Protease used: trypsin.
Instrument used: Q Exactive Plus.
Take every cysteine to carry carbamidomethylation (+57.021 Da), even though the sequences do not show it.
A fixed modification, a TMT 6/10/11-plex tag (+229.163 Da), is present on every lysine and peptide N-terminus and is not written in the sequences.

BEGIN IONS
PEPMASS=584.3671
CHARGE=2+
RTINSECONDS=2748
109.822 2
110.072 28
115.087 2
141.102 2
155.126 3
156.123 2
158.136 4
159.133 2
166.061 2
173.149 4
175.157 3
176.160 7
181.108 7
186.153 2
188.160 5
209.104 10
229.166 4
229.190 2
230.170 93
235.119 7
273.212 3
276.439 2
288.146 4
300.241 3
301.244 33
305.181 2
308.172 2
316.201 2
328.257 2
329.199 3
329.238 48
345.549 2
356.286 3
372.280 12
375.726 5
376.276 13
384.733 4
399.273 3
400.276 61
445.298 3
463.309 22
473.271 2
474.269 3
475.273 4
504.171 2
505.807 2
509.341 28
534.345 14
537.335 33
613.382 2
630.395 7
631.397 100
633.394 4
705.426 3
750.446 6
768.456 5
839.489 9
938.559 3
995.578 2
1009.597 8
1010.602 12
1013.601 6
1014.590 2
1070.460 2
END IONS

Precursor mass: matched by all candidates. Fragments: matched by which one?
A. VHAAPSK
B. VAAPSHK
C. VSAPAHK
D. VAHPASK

D, namely VAHPASK. The matched b and y ions number 8 for A, 6 for B, 3 for C and 12 for D.

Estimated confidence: 99%
Annotated peaks:
m/z 110.072: immonium H
m/z 181.108: internal AH-CO
m/z 209.104: internal AH
m/z 230.170: whole tag
m/z 235.119: internal HP
m/z 301.244: a1
m/z 316.201: y4^2
m/z 329.238: b1
m/z 372.280: a2
m/z 375.726: y5-H2O^2
m/z 376.276: y1
m/z 384.733: y5^2
m/z 400.276: b2
m/z 445.298: y2-H2O
m/z 463.309: y2
m/z 509.341: a3
m/z 534.345: y3
m/z 537.335: b3
m/z 613.382: y4-H2O
m/z 631.397: y4
m/z 705.426: b5
m/z 750.446: y5-H2O
m/z 768.456: y5
m/z 839.489: y6